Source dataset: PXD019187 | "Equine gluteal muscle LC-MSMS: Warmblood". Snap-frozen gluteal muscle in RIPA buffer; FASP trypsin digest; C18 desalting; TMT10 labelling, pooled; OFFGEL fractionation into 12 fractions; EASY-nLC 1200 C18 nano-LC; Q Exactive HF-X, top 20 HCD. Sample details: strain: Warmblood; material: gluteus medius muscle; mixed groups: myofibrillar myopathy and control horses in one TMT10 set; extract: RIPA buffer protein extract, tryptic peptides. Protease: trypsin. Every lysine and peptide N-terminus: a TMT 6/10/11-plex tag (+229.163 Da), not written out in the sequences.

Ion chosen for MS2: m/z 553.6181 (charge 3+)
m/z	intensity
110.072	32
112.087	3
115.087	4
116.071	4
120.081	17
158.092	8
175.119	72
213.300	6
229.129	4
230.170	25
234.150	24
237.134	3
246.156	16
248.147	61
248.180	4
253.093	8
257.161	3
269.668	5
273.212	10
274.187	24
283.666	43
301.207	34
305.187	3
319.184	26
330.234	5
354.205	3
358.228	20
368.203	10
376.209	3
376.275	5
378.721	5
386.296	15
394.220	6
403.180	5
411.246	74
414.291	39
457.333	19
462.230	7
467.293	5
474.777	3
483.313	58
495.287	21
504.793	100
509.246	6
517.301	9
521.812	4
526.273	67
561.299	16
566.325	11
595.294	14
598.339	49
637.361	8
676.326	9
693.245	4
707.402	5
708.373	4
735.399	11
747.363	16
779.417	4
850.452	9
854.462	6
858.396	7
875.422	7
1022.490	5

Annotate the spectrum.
{"175.119": "y1", "246.156": "y2", "462.230": "y4", "561.299": "y5", "676.326": "y6", "747.363": "y7", "875.422": "y8", "1022.490": "y9", "358.228": "b2", "495.287": "b3", "248.147": "b3²⁺", "566.325": "b4", "283.666": "b4²⁺", "637.361": "b5", "319.184": "b5²⁺", "158.092": "y1-NH3", "229.129": "y2-NH3", "858.396": "y8-NH3", "330.234": "a2", "467.293": "a3", "110.072": "immonium H", "112.087": "immonium R-NH3", "120.081": "immonium F", "230.170": "tag ion"}

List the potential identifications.
GAHAAFQADVSEAR
Reliability: firm

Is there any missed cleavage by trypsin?
No missed cleavages.

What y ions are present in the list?
y1, y2, y4, y5, y6, y7, y8 and y9.

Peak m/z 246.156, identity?
The ion at m/z 246.156 is y2, corresponding to the last 2 residues (AR), charge 1+.

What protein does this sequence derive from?
(3R)-3-hydroxyacyl-CoA dehydrogenase (HSD17B8, F6ZN64), residues 65 to 78; the same sequence is also encoded elsewhere (other genes: 1).